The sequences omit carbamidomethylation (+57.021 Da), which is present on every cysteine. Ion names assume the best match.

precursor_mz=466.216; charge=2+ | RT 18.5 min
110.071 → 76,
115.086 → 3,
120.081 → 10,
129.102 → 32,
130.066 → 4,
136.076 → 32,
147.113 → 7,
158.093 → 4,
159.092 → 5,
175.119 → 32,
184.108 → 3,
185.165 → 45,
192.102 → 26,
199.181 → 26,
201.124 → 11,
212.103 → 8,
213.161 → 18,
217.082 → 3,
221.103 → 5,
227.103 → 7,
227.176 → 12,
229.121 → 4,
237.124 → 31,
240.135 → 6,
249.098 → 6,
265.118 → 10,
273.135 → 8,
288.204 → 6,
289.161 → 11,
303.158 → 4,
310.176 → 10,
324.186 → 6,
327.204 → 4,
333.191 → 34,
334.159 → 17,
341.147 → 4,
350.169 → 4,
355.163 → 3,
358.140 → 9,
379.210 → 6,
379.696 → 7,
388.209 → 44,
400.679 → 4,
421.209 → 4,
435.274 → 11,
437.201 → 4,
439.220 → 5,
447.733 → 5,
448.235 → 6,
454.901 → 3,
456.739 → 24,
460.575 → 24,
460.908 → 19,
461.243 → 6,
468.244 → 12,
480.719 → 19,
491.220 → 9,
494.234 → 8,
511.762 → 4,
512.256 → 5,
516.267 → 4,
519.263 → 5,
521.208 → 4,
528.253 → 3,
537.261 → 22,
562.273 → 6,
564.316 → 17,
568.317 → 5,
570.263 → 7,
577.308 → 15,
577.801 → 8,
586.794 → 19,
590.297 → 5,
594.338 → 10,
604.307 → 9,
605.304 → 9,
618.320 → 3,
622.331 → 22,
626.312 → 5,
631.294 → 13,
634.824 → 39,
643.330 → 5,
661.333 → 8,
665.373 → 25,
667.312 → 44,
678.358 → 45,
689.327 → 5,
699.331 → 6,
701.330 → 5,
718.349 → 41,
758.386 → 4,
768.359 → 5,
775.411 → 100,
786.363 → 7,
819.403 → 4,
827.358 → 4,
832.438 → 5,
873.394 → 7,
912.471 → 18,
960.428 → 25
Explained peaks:
y(1) +K	147.113
y(2) +Y	310.176
y(3) +E	439.220
y(4) +M	570.263
y(5) +P	667.312
y(5)²⁺	334.159
y(6) +T	768.359
b(2) +YT	265.118
y(1)-H2O	129.102
y(3)-H2O	421.209
a(2)	237.124
immonium Y	136.076
Ranked matches:
* YTPMEYK	very likely, 90%
Mods: none | Monoisotopic mass: 930.4157 Da | Intensity explained: 15% | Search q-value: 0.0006 | Observed mass: 930.417 Da | Cleavage: one end was not made by the enzyme | Residues the ladder does not order: none

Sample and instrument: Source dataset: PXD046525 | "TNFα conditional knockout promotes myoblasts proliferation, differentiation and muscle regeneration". Organism(s): Mus musculus. Sample details: material: primary myoblasts; genotype: floxed control (Tnf flox); time: 2 days differentiation; extract: cytoplasmic protein fraction. The protein sample was treated with trypsin for digestion. Fragmentation was carried out by HCD, with Orbitrap Exploris 480 as the instrument.